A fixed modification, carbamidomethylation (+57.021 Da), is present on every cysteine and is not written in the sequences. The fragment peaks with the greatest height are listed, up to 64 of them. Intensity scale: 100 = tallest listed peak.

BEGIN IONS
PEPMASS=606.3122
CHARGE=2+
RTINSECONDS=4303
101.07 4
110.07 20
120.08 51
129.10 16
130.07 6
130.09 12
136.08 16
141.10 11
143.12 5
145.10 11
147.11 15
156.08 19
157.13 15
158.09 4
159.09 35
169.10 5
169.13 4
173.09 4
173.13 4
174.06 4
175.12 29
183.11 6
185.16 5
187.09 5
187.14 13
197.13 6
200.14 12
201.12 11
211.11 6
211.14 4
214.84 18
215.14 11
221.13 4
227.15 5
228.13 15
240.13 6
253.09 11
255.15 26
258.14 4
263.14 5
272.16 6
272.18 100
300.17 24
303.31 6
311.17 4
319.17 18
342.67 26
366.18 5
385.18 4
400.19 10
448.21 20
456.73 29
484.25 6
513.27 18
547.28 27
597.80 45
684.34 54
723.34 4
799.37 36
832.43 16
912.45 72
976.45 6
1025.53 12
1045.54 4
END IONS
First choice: WILDHVEGSR - 99%
Elemental formula: C54H82N16O16
Calculated mass: 1210.6095 Da
Precursor mass error: +0.3 ppm
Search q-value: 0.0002
Assignments: 272.18: a2, 912.45: y8, 684.34: y6, 597.80: precursor-NH3^2, 799.37: y7, 159.09: imm. W, 456.73: y8^2, 175.12: y1, 547.28: y5, 342.67: y6^2, 300.17: b2, 448.21: y4, 110.07: imm. H, 513.27: y9^2, 319.17: y3, 1025.53: y9, 253.09: int(DH), 400.19: y7^2, 366.18: int(LDH), 158.09: y1-NH3

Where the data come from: Proteolysis was carried out with trypsin. For these measurements the instrument was Q Exactive HF.